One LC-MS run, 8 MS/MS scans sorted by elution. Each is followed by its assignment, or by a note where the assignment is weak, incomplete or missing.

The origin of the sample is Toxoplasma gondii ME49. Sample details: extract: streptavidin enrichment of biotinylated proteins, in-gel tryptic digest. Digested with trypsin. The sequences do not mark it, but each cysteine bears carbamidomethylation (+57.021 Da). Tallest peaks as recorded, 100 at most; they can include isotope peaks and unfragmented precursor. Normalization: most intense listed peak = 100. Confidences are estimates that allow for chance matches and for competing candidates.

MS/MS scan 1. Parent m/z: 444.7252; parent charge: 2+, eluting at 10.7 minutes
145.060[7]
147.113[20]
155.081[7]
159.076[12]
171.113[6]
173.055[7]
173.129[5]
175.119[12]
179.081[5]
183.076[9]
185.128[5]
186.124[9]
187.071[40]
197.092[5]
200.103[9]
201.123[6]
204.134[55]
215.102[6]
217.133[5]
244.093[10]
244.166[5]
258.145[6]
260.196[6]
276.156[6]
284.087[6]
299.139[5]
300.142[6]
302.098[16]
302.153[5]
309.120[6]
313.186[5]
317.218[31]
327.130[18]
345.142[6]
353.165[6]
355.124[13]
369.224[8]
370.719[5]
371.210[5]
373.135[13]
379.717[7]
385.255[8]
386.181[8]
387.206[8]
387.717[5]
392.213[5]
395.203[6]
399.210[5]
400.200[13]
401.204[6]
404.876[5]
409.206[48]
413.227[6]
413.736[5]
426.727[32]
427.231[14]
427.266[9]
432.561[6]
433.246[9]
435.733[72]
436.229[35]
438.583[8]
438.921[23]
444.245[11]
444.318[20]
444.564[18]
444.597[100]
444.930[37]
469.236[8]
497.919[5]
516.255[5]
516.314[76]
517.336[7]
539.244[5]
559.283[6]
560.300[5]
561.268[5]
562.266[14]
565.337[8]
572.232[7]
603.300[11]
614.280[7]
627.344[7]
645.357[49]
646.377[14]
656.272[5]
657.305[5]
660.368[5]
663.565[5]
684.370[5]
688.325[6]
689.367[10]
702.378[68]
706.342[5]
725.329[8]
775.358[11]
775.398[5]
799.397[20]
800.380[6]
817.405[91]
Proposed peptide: AN[Deamidated]GEAQLGK
Confidence: 99%
Explained intensity: 46%
Taxon: Toxoplasma gondii
Annotation: {"147.113": "y1", "204.134": "y2", "317.218": "y3", "516.314": "y5", "645.357": "y6", "702.378": "y7", "817.405": "y8", "409.206": "y8++", "187.071": "b2", "244.093": "b3", "373.135": "b4", "572.232": "b6", "186.124": "y2-H2O", "427.266": "y4-H2O", "627.344": "y6-H2O", "684.370": "y7-H2O", "799.397": "y8-H2O", "800.380": "y8-NH3", "400.200": "y8-H2O++", "355.124": "b4-H2O", "159.076": "a2", "345.142": "a4", "145.060": "internal-N[Deamidated]G-CO", "171.113": "internal-LG", "173.055": "internal-N[Deamidated]G", "200.103": "internal-AQ", "284.087": "internal-N[Deamidated]GE-H2O", "302.098": "internal-N[Deamidated]GE", "313.186": "internal-AQL"}

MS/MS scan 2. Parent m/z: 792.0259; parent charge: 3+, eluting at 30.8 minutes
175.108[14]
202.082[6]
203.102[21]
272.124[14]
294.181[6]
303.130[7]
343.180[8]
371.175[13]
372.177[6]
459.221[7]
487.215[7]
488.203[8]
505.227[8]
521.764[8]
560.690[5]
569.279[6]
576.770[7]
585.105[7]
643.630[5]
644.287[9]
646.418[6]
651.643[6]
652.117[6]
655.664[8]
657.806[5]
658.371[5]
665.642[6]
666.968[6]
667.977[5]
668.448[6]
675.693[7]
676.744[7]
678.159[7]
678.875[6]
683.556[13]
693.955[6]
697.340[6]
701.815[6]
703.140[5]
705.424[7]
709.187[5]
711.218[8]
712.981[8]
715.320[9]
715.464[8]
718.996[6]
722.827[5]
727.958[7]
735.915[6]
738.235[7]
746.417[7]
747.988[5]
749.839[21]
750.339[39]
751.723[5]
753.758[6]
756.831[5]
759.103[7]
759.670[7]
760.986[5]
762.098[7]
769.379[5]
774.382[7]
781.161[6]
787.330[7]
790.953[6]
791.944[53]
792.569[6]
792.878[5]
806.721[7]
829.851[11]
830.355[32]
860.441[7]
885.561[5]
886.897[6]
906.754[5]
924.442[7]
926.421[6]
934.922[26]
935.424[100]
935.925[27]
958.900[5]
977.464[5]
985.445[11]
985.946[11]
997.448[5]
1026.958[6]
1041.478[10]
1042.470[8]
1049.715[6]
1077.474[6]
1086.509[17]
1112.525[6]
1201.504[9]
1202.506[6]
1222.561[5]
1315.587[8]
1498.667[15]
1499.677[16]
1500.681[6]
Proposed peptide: TTSNTPLCPSLCSDAAQEHQR at M+1
Confidence: 99%
Explained intensity: 49%
Taxon: Toxoplasma gondii
Annotation: {"569.279": "y4", "697.340": "y5", "1041.478": "y9", "1201.504": "y10", "657.806": "y11++", "1498.667": "y13", "749.839": "y13++", "829.851": "y14++", "934.922": "y16++", "985.445": "y17++", "203.102": "b2", "505.227": "b5", "926.421": "y16-NH3++", "1077.474": "y19-NH3++", "272.124": "b3-H2O", "487.215": "b5-H2O", "488.203": "b5-NH3", "1315.587": "b12-NH3", "1026.958": "b19-H2O++", "175.108": "a2", "303.130": "internal-TSN", "371.175": "internal-PLC", "372.177": "internal-PLC iso1", "750.339": "y13++ iso1", "830.355": "y14++ iso1", "935.424": "y16++ iso1", "935.925": "y16++ iso2", "985.946": "y17++ iso1", "1202.506": "y10 iso1", "1499.677": "y13 iso1", "1500.681": "y13 iso2"}

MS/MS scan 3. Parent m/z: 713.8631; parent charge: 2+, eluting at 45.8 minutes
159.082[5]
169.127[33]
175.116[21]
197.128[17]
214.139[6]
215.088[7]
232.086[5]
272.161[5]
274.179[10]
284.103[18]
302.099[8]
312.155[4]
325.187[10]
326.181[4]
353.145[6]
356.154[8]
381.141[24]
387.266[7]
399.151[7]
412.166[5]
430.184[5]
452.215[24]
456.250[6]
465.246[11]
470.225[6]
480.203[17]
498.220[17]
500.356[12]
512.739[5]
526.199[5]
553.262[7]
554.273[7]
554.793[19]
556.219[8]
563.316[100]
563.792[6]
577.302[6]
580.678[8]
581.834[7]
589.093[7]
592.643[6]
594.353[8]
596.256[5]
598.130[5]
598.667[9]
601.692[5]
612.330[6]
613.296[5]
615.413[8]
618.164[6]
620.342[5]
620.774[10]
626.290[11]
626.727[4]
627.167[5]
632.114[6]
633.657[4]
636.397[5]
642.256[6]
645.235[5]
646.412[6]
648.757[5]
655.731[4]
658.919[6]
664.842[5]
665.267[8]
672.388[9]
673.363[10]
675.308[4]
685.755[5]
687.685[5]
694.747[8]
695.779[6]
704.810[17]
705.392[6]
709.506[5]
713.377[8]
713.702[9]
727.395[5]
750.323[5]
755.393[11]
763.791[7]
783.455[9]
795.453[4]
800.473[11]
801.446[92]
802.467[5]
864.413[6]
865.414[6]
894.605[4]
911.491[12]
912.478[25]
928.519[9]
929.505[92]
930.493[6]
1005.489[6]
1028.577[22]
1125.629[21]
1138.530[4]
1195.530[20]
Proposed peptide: EGDPVQQ[Deamidated]GDLLVR
Confidence: 95%
Explained intensity: 46%
Taxon: Toxoplasma gondii
Annotation: {"175.116": "y1", "500.356": "y4", "801.446": "y7", "929.505": "y8", "1028.577": "y9", "1125.629": "y10", "563.316": "y10++", "302.099": "b3", "399.151": "b4", "498.220": "b5", "911.491": "y8-H2O", "912.478": "y8-NH3", "456.250": "y8-H2O++", "381.141": "b4-H2O", "480.203": "b5-H2O", "470.225": "a5", "197.128": "internal-PV", "312.155": "internal-DPV", "325.187": "internal-PVQ"}

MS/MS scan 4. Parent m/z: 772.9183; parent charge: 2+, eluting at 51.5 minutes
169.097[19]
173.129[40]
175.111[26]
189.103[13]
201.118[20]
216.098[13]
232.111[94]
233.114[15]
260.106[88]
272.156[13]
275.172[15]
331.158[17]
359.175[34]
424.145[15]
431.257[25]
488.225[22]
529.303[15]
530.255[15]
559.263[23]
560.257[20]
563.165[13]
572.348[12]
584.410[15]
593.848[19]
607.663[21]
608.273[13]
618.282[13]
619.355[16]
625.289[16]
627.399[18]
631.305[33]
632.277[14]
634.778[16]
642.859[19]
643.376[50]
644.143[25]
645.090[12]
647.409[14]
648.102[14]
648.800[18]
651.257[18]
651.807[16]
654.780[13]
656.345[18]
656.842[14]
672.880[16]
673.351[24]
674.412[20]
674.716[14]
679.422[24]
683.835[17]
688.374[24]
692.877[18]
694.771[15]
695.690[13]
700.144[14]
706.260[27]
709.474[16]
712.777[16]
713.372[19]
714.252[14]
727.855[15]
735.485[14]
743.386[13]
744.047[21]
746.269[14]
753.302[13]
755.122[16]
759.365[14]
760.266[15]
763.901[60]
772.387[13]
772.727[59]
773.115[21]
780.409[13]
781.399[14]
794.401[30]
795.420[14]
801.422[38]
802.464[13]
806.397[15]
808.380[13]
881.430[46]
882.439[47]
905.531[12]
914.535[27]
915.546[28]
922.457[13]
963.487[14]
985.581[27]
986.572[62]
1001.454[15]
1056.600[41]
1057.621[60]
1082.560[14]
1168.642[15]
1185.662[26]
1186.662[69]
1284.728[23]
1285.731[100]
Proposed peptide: CVVEAALQELQKR at M+1
Confidence: 95%
Explained intensity: 31%
Taxon: Toxoplasma gondii
Annotation: {"914.535": "y7", "985.581": "y8", "1056.600": "y9", "1185.662": "y10", "1284.728": "y11", "642.859": "y11++", "260.106": "b2", "359.175": "b3", "488.225": "b4", "559.263": "b5", "743.386": "b7", "1168.642": "y10-NH3", "232.111": "a2", "763.901": "precursor-NH3++", "233.114": "a2 iso1", "915.546": "y7 iso1", "1186.662": "y10 iso1", "1285.731": "y11 iso1"}

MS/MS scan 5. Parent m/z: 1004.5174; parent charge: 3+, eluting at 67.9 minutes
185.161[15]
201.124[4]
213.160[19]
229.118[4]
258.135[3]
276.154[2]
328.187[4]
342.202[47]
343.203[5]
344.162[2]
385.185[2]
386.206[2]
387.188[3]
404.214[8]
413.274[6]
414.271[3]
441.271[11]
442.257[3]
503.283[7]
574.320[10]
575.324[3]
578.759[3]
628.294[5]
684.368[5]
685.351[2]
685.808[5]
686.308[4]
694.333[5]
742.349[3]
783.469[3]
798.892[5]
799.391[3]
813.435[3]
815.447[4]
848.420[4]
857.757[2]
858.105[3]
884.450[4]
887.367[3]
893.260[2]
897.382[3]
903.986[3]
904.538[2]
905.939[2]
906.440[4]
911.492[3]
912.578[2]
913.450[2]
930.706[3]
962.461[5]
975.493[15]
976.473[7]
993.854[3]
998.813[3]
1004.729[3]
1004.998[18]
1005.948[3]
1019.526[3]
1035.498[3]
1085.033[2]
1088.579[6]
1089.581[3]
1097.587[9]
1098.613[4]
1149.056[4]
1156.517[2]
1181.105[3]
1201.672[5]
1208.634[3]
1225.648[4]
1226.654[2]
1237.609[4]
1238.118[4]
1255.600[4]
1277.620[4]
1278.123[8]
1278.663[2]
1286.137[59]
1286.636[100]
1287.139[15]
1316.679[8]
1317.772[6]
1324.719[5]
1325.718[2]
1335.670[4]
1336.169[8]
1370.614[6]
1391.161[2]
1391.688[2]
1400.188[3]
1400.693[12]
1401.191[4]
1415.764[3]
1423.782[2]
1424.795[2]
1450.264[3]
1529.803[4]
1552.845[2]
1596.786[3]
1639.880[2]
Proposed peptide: IVEVPGGPNRN[Deamidated]NYANVDLICQIAVQEK
Confidence: 35%
Not ruled out: IVEVPGGPNRNN[Deamidated]YANVDLICQIAVQEK [35%]; IVEVPGGPN[Deamidated]RNNYANVDLICQIAVQEK [25%]
Taxon: Toxoplasma gondii
Annotation, taking the likeliest candidate: {"276.154": "y2", "404.214": "y3", "503.283": "y4", "574.320": "y5", "975.493": "y8", "1088.579": "y9", "1201.672": "y10", "1316.679": "y11", "1415.764": "y12", "1529.803": "y13", "1237.609": "y22++", "1286.137": "y23++", "1335.670": "y24++", "1400.188": "y25++", "213.160": "b2", "342.202": "b3", "441.271": "b4", "1596.786": "b15", "798.892": "b15++", "848.420": "b16++", "905.939": "b17++", "386.206": "y3-H2O", "387.188": "y3-NH3", "1277.620": "y23-NH3++", "1391.688": "y25-NH3++", "413.274": "a4", "201.124": "internal-VE-CO", "229.118": "internal-VE", "328.187": "internal-VEV", "343.203": "b3 iso1", "575.324": "y5 iso1", "799.391": "b15++ iso1", "906.440": "b17++ iso1", "1089.581": "y9 iso1", "1238.118": "y22++ iso1", "1278.123": "y23-NH3++ iso1", "1286.636": "y23++ iso1", "1287.139": "y23++ iso2", "1336.169": "y24++ iso1"}

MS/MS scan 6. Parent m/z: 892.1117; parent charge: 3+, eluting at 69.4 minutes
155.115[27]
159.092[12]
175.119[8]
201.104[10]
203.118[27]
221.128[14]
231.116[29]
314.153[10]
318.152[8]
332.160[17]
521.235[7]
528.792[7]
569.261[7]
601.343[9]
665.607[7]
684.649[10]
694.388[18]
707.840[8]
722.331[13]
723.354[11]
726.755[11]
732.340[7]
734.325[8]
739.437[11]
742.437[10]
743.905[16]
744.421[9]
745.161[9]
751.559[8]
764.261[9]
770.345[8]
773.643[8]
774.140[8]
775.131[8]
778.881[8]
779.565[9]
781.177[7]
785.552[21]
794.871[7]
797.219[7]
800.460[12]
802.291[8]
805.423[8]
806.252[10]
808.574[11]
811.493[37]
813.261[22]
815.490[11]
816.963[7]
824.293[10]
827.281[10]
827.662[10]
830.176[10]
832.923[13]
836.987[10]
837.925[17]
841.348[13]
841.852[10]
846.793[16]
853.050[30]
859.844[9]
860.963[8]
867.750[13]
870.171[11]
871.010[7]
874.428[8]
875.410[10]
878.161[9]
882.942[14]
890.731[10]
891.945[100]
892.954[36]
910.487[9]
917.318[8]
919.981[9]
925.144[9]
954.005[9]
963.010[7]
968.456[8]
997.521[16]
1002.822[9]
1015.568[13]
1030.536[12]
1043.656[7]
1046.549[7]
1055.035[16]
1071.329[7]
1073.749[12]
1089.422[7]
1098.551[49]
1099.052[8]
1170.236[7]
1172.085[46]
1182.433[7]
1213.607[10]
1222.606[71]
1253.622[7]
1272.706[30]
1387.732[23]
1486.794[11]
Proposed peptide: VMTFSDSSGYIVN[Deamidated]EKGFPLGQIQR
Confidence: 99%
Explained intensity: 31%
Taxon: Toxoplasma gondii
Annotation: {"175.119": "y1", "601.343": "y5", "1015.568": "y9", "1272.706": "y11", "1387.732": "y12", "1486.794": "y13", "743.905": "y13++", "910.487": "y16++", "954.005": "y17++", "997.521": "y18++", "1055.035": "y19++", "1098.551": "y20++", "1172.085": "y21++", "1222.606": "y22++", "231.116": "b2", "332.160": "b3", "1213.607": "y22-H2O++", "314.153": "b3-H2O", "203.118": "a2", "1099.052": "y20++ iso1"}

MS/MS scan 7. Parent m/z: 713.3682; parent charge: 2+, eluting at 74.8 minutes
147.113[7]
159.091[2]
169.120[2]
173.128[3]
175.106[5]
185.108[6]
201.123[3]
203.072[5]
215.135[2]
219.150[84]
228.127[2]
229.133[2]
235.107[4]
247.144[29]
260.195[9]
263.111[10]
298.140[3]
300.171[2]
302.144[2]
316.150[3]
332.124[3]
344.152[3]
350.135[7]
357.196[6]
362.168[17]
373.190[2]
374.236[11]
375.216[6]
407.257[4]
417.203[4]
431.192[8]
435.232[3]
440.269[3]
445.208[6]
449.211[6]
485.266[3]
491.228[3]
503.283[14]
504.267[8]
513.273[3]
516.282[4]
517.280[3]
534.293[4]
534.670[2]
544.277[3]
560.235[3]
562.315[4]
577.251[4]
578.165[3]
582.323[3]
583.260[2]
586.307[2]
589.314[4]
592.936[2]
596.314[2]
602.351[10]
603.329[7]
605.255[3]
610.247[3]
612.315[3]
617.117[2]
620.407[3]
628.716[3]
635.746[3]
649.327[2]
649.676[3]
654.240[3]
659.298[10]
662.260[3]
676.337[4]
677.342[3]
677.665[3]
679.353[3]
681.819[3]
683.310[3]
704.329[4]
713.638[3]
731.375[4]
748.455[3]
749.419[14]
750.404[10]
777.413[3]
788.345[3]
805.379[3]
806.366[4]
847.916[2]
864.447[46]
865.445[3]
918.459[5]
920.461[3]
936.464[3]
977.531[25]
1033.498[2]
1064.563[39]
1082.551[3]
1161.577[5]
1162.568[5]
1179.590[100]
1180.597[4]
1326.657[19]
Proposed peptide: VFDSLN[Deamidated]FVENLK
Confidence: 90%
Explained intensity: 66%
Taxon: Toxoplasma gondii
Annotation: {"147.113": "y1", "260.195": "y2", "374.236": "y3", "503.283": "y4", "602.351": "y5", "749.419": "y6", "375.216": "y6++", "864.447": "y7", "977.531": "y8", "1064.563": "y9", "1179.590": "y10", "1326.657": "y11", "247.144": "b2", "362.168": "b3", "1161.577": "y10-H2O", "431.192": "b4-H2O", "544.277": "b5-H2O", "659.298": "b6-H2O", "806.366": "b7-H2O", "219.150": "a2", "173.128": "internal-SL-CO", "201.123": "internal-SL", "298.140": "internal-DSL-H2O", "316.150": "internal-DSL", "332.124": "internal-FDS-H2O", "350.135": "internal-FDS", "865.445": "y7 iso1", "1180.597": "y10 iso1"}

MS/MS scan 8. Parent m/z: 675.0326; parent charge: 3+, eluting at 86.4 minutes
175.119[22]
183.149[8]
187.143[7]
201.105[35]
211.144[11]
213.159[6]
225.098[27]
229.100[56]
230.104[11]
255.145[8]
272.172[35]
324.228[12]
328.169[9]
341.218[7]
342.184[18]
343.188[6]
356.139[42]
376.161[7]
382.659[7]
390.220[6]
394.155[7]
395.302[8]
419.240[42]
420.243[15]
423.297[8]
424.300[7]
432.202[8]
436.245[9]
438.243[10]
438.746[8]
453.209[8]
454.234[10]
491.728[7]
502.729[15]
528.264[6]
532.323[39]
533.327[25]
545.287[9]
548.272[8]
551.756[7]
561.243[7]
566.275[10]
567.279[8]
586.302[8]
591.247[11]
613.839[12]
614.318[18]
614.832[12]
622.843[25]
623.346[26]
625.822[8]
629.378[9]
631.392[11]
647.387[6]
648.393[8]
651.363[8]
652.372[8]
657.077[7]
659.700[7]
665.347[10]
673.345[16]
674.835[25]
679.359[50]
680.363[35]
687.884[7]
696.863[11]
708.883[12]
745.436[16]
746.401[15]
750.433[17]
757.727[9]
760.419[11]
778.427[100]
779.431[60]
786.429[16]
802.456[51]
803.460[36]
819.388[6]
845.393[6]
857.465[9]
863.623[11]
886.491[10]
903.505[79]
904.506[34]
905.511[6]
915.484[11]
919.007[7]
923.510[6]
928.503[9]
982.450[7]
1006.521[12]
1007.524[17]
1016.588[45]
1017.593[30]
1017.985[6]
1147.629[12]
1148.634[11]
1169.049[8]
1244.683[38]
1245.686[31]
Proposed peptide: SHMPLLVPMLTGNVLFPR at M+1
Confidence: 90%
Explained intensity: 74%
Taxon: Toxoplasma gondii
Annotation: {"175.119": "y1", "272.172": "y2", "419.240": "y3", "532.323": "y4", "631.392": "y5", "745.436": "y6", "802.456": "y7", "903.505": "y8", "1016.588": "y9", "1147.629": "y10", "1244.683": "y11", "622.843": "y11++", "225.098": "b2", "356.139": "b3", "566.275": "b5", "679.359": "b6", "778.427": "b7", "438.243": "b8++", "1006.521": "b9", "255.145": "y2-NH3", "613.839": "y11-H2O++", "760.419": "b7-H2O", "857.465": "b8-H2O", "651.363": "a6", "750.433": "a7", "183.149": "internal-PL-CO", "201.105": "internal-MP-CO", "211.144": "internal-PL", "213.159": "internal-LV", "229.100": "internal-MP", "324.228": "internal-PLL", "328.169": "internal-VPM", "342.184": "internal-MPL", "423.297": "internal-PLLV", "230.104": "internal-MP iso1", "343.188": "internal-MPL iso1", "420.243": "y3 iso1", "438.746": "b8++ iso1", "533.327": "y4 iso1", "567.279": "b5 iso1", "623.346": "y11++ iso1", "652.372": "a6 iso1", "680.363": "b6 iso1", "779.431": "b7 iso1", "803.460": "y7 iso1", "904.506": "y8 iso1", "905.511": "y8 iso2", "1007.524": "b9 iso1", "1017.593": "y9 iso1", "1148.634": "y10 iso1", "1245.686": "y11 iso1"}